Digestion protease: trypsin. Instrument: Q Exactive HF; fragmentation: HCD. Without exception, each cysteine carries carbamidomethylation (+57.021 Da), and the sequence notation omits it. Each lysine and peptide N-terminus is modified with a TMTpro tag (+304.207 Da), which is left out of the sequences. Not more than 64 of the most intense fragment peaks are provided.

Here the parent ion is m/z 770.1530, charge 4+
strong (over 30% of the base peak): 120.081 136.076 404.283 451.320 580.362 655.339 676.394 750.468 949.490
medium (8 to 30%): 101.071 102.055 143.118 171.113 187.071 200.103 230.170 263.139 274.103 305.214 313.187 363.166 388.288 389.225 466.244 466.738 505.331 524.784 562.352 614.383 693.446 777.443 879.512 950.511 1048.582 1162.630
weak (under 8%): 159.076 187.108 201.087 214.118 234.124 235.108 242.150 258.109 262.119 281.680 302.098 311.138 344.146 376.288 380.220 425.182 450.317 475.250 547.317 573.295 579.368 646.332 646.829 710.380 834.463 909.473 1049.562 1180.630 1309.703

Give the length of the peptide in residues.
23 residues in total.

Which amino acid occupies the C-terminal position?
Lysine (K).

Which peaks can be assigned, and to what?
y1 +K (451.320); y2 +E (580.362); y3 +L (693.446); y4 +G (750.468); y5 +E (879.512); b1 +V (404.283); b2 +T (505.331); b3 +G (562.352); b4 +N (676.394); b5 +T (777.443); b6 +G (834.463); b7 +D (949.490); y2-H2O++ (281.680); a1 (376.288); int. GL-CO (143.118); int. TG (159.076); int. GL (171.113); int. DA (187.071); int. AQ (200.103); int. AE (201.087); int. VN (214.118); int. NF-CO (234.124); int. YA (235.108); int. QL (242.150); int. AEG (258.109); int. NF (262.119); int. TGD (274.103); int. DDA (302.098); int. FY (311.138); int. AQL (313.187); int. IDD (344.146); int. YAQ (363.166); int. NFY (425.182); imm(Q) (101.071); imm(E) (102.055); imm(F) (120.081); imm(Y) (136.076); whole tag (305.214)

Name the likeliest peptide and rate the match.
#1 VTGNTGDVNFYAQLIDDAEGLEK (high)

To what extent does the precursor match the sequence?
Calculated m/z: 770.1535; error: -0.7 ppm.